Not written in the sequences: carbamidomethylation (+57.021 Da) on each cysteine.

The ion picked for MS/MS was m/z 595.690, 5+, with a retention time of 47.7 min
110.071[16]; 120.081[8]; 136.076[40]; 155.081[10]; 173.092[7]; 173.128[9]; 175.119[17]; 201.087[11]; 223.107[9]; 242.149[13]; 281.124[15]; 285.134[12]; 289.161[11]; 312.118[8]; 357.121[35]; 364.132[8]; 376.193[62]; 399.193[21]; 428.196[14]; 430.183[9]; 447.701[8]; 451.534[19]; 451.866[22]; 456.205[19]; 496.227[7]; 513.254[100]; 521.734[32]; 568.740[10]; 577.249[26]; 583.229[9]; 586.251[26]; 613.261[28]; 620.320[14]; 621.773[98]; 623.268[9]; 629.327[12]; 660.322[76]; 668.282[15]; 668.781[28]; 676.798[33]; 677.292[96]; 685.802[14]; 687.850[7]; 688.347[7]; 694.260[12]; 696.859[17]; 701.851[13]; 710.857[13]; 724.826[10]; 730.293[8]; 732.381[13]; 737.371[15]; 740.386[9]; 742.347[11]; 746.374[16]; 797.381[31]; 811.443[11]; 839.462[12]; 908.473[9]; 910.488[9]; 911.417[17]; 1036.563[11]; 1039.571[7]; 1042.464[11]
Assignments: 175.119 (y1), 289.161 (y2), 376.193 (y3), 513.254 (y4), 660.322 (y5), 797.381 (y6), 399.193 (y6++), 911.417 (y7), 1042.464 (y8), 521.734 (y8++), 586.251 (y9++), 621.773 (y10++), 685.802 (y11++), 742.347 (y12++), 357.121 (b3), 740.386 (b6), 839.462 (b7), 1039.571 (b9), 629.327 (b11++), 710.857 (b12++), 746.374 (b13++), 496.227 (y4-NH3), 447.701 (y7-NH3++), 577.249 (y9-H2O++), 613.261 (y10-NH3++), 676.798 (y11-H2O++), 677.292 (y11-NH3++), 908.473 (b8-H2O), 620.320 (b11-H2O++), 701.851 (b12-H2O++), 737.371 (b13-H2O++), 173.092 (internal AE-CO), 201.087 (internal AE), 242.149 (internal LQ), 285.134 (internal HF), 110.071 (immonium H), 120.081 (immonium F), 136.076 (immonium Y)
Rank 1: (pyro)-QNMVKRVSIMSYALQAEMNHFHSNR
Confidence: 0.99
PTMs: cyclisation to pyroglutamate on the N-terminus
Elemental formula: C127H200N40O37S3
Monoisotopic mass: 2973.4160 Da
Explained intensity: 75%
Protein's organism: Homo sapiens
Order taken from the database: Q1-M3, V4-R6, S8-I9, M10-S11

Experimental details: The sample under study is from Homo sapiens. The proteins underwent trypsin digestion. Ions fragmented via HCD.